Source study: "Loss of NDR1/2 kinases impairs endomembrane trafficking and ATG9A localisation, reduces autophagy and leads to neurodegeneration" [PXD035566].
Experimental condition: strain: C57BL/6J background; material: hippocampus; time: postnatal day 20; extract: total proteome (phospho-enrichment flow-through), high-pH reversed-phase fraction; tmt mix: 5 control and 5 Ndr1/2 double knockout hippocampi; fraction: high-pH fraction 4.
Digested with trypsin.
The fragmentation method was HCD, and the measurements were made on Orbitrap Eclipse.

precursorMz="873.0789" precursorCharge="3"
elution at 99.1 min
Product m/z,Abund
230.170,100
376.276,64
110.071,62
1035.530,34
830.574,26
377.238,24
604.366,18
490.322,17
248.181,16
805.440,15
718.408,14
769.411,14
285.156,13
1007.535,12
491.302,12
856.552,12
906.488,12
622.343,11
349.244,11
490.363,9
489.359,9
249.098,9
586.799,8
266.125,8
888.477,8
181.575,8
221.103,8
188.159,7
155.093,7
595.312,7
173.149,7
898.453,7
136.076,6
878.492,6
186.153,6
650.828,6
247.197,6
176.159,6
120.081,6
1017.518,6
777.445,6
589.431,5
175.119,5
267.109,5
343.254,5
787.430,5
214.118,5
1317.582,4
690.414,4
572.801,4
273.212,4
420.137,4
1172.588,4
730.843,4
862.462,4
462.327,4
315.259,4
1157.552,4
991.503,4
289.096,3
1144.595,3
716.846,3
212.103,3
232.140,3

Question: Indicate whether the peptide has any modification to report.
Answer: Yes: a TMT 6/10/11-plex tag on the N-terminus, carbamidomethylation on C10 and a TMT 6/10/11-plex tag on K17.

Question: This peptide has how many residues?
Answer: 17 residues in total.

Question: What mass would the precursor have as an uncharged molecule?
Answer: In daltons, 2616.215, from (m/z − 1.00728) × 3.

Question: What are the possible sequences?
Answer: [TMT6plex]-FLNNSTEHQC[Carbamidomethyl]MQEFMDK[TMT6plex] - 99%

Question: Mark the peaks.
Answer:
| m/z | ion |
|---|---|
| 110.071 | imm H |
| 120.081 | imm F |
| 230.170 | intact tag |
| 249.098 | int(EH-18) |
| 266.125 | int(HQ) |
| 267.109 | int(EH) |
| 289.096 | int(QC[Carbamidomethyl]) |
| 349.244 | a1 |
| 376.276 | y1 |
| 377.238 | b1 |
| 420.137 | int(QC[Carbamidomethyl]M) |
| 462.327 | a2 |
| 490.322 | b2 |
| 491.302 | y2 |
| 586.799 | b8^2+ |
| 604.366 | b3 |
| 622.343 | y3 |
| 650.828 | b9^2+ |
| 690.414 | a4 |
| 718.408 | b4 |
| 730.843 | b10^2+ |
| 769.411 | y4 |
| 777.445 | a5 |
| 787.430 | b5-18 |
| 805.440 | b5 |
| 878.492 | a6 |
| 888.477 | b6-18 |
| 898.453 | y5 |
| 906.488 | b6 |
| 1007.535 | a7 |
| 1017.518 | b7-18 |
| 1035.530 | b7 |
| 1144.595 | a8 |
| 1157.552 | y7 |
| 1172.588 | b8 |
| 1317.582 | y8 |

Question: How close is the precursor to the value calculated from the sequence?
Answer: With a calculated m/z of 873.0798, the error comes to -1.1 ppm.

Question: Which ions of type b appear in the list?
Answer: b1, b2, b3, b4, b5, b6, b7, b8, b9 and b10.

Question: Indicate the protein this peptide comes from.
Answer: Histamine N-methyltransferase (Hnmt, Q91VF2), residues 22 to 38.